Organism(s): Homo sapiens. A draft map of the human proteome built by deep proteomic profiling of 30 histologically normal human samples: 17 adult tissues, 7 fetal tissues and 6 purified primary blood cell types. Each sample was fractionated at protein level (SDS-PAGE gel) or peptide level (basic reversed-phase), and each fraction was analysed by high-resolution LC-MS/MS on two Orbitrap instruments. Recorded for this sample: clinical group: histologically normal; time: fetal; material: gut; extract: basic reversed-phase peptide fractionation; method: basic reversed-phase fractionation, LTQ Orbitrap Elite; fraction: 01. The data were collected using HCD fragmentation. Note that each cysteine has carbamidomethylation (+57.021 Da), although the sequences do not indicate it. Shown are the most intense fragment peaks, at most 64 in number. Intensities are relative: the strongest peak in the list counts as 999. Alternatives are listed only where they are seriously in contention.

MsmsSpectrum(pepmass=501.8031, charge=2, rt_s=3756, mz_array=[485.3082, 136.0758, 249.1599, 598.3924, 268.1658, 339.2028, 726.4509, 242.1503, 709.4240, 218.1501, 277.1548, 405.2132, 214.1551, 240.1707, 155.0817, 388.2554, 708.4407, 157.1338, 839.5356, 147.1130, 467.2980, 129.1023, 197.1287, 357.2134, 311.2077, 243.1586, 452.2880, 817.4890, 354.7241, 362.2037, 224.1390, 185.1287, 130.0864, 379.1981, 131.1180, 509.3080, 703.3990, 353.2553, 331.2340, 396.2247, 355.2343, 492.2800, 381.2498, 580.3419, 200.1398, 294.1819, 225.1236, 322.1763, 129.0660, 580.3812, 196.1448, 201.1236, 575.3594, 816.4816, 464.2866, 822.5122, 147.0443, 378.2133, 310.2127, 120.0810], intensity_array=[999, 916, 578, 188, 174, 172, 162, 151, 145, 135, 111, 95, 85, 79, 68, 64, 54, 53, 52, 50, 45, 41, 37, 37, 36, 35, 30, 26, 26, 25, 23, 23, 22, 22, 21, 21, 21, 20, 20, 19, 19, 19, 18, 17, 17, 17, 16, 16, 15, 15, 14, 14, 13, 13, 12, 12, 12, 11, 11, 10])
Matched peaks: 147.1130 y1; 218.1501 y2; 331.2340 y3; 388.2554 y4; 485.3082 y5; 243.1586 y5++; 598.3924 y6; 726.4509 y7; 839.5356 y8; 277.1548 b2; 405.2132 b3; 129.1023 y1-H2O; 130.0864 y1-NH3; 200.1398 y2-H2O; 201.1236 y2-NH3; 709.4240 y7-NH3; 822.5122 y8-NH3; 249.1599 a2; 155.0817 internal PG; 157.1338 internal IA-CO; 185.1287 internal IA; 214.1551 internal LQ-CO; 242.1503 internal LQ; 268.1658 internal IPG; 339.2028 internal QIP; 355.2343 internal LQI; 381.2498 internal IPGI; 396.2247 internal QIPG; 452.2880 internal LQIP; 136.0758 Imm-Y
First choice: YLQIPGIAK
Confidence: 99%
Chemical formula: C48H79N11O12; Mass error: +0.7 ppm; Intensity explained: 86%; Bond coverage: 8 of 8; Observed mass: 1001.592 Da; Order taken from the database: none